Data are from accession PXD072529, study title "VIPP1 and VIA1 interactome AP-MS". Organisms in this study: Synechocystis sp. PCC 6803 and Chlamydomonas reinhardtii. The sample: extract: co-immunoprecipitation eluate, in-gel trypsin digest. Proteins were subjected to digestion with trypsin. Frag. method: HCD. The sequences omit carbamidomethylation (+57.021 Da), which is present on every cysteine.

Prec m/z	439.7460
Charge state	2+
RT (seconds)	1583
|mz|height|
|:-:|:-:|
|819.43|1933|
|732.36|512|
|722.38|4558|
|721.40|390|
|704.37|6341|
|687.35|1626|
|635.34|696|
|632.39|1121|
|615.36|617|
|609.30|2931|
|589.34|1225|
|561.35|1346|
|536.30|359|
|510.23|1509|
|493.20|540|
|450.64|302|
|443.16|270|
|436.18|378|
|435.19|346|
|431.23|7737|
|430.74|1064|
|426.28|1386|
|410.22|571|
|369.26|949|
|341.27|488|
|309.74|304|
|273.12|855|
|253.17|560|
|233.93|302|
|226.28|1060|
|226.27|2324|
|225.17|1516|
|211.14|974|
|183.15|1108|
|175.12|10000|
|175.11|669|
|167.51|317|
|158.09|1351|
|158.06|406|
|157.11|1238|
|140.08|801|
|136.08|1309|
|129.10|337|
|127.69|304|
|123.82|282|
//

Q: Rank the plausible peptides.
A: {"RLVGYDR": "99%"}

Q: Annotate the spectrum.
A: 175.12 (y1) | 510.23 (y4) | 609.30 (y5) | 722.38 (y6) | 369.26 (b3) | 426.28 (b4) | 589.34 (b5) | 704.37 (b6) | 157.11 (y1-H2O) | 158.09 (y1-NH3) | 273.12 (y2-NH3) | 436.18 (y3-NH3) | 493.20 (y4-NH3) | 253.17 (b2-NH3) | 687.35 (b6-NH3) | 341.27 (a3) | 561.35 (a5) | 430.74 (p-H2O²⁺) | 431.23 (p-NH3²⁺) | 435.19 (internal VGYD) | 136.08 (Y immonium)

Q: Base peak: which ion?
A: What appears at m/z 175.12 is y1, namely the last residue (R), charge 1+.

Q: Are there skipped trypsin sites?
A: It contains 1, located after R1.